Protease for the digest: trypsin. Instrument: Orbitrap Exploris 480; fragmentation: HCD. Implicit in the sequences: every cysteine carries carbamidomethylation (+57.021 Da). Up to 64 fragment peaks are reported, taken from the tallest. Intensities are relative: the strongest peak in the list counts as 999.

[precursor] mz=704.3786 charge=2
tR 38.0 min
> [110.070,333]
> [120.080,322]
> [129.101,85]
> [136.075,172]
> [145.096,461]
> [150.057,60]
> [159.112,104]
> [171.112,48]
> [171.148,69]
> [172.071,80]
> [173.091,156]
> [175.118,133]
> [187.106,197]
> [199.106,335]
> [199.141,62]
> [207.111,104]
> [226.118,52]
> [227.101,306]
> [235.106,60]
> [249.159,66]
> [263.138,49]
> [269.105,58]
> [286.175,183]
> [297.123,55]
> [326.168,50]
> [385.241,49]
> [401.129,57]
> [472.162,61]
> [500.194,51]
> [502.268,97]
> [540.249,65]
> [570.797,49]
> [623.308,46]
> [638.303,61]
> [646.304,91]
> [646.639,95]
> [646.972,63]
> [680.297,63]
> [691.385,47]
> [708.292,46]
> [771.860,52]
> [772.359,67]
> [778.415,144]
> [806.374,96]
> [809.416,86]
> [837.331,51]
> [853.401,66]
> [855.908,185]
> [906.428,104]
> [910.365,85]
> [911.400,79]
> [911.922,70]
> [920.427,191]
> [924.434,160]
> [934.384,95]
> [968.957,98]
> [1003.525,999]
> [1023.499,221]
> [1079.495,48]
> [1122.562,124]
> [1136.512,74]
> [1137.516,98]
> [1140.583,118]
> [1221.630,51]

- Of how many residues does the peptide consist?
  Peptide length = 13 residues.

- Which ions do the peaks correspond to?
  175.118 [y1 +R], 623.308 [y5], 809.416 [y7 +SV], 924.434 [y8 +D], 1023.499 [y9 +V], 1122.562 [y10 +V], 1221.630 [y11 +V], 187.106 [b2 +SV], 286.175 [b3 +V], 385.241 [b4 +V], 906.428 [y8-H2O], 159.112 [a2], 136.075 [immonium Y]

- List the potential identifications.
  {"SVVVVDSVYDAVR": 0.99}

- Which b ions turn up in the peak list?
  b2, b3 and b4.

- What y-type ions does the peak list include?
  y1, y5, y7, y8, y9, y10 and y11.